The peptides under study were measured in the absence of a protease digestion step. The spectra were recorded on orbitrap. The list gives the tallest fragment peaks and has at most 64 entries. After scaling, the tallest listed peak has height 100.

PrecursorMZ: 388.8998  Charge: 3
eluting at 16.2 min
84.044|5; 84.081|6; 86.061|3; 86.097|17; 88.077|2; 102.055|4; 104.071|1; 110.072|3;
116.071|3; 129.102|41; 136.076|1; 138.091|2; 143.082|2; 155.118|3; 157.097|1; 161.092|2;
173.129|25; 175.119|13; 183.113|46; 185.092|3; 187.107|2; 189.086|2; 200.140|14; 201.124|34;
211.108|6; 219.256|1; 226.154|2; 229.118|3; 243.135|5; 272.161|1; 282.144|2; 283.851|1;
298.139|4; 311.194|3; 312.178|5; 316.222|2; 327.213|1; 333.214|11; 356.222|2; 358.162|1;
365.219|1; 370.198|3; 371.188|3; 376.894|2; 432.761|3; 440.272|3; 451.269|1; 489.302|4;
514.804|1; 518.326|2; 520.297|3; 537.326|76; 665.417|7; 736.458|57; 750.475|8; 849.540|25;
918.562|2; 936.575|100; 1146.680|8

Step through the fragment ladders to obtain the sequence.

Precursor neutral mass is 1163.678 Da (m/z 388.8998, charge state 3+).

y ladder as read from the C-terminus, with water plus a proton (19.018) as the base:
y1 175.119: +156.101 = R
y2 312.178: +137.059 = H
y3 440.272: +128.094 = K
y4 537.326: +97.054 = P
y5 665.417: +128.091 = K
y6 736.458: +71.041 = A
y7 849.540: +113.082 = L/I
y8 936.575: +87.035 = S
Subtracting the last y ion from MH+: 228.11 = possibly D + L/I, or E + V, or M + P (order not shown)

Partial sequence: (228.11 Da)SLAKPKHR. Mass does not tell L from I, so L stands for either.

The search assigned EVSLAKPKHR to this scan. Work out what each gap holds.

228.11: EV, 228.111 by calculation
Calculated mass 1163.677 Da; observed 1163.678 Da.

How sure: near certain, 99%
Fragment assignments: {"y1": 175.119, "y2": 312.178, "y3": 440.272, "y4": 537.326, "y5": 665.417, "y5(2+)": 333.214, "y6": 736.458, "y7": 849.540, "y7(3+)": 283.851, "y8": 936.575, "y9(2+)": 518.326, "b2": 229.118, "y4-NH3": 520.297, "y8-H2O": 918.562, "b2-H2O": 211.108, "b3-H2O": 298.139, "a1": 102.055, "a2": 201.124, "int(VS)": 187.107, "int(AK)": 200.140, "int(KP)": 226.154, "int(SLA)": 272.161, "imm(E-H2O)": 84.044, "imm(K-NH3)": 84.081, "imm(L/I)": 86.097, "imm(H)": 110.072}